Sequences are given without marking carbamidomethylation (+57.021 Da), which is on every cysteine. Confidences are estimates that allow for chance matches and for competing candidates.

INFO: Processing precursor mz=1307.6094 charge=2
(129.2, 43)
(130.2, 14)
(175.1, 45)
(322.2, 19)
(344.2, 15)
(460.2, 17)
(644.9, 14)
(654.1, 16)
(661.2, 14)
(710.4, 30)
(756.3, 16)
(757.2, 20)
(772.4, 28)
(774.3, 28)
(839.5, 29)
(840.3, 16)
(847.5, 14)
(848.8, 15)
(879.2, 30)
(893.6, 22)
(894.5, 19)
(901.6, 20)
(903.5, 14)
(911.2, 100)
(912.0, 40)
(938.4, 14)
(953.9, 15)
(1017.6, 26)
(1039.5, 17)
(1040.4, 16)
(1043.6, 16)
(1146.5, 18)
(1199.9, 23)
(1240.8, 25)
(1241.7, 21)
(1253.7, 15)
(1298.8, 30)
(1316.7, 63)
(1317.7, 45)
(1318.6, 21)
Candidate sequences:
* TDKDSNLGADQSEDVTVETTSVFR (confidence 99%)
Theoretical neutral mass: 2613.2042 Da
Precursor mass error: +0.0 ppm
Cleavages seen: 12 of 23
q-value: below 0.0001
From protein: Glycogen accumulation regulator GarA (garA, A0QYG2)
Protein's organism: Mycolicibacterium smegmatis
Observed mass: 2613.204 Da
Order taken from the database: T1-D2, K3-D4, S5-N6, G8-D10, Q11-E13, D14-V15, T19-V22
Labelled peaks:
- 175.1: y1+
- 322.2: y2+
- 460.2: b4+
- 661.2: b6+
- 710.4: y6+
- 756.3: b7-H2O+
- 757.2: b7-NH3+
- 774.3: b7+
- 839.5: y7+
- 840.3: y7+ isotope
- 938.4: y8+
- 1017.6: b10+
- 1039.5: y9+
- 1199.9: y22++
- 1253.7: y11+
- 1298.8: precursor-H2O++

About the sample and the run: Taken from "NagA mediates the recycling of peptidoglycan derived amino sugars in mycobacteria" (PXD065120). The origin of the sample is Mycolicibacterium smegmatis. Sample conditions: material: whole cells; medium: Middlebrook 7H9; time: mid-exponential phase (OD600 0.8); genotype: nagA deletion mutant. The peptides come from proteins digested with trypsin. Instrument of acquisition: Orbitrap Fusion. Low-resolution MS/MS; allow 0.5 m/z on fragment masses.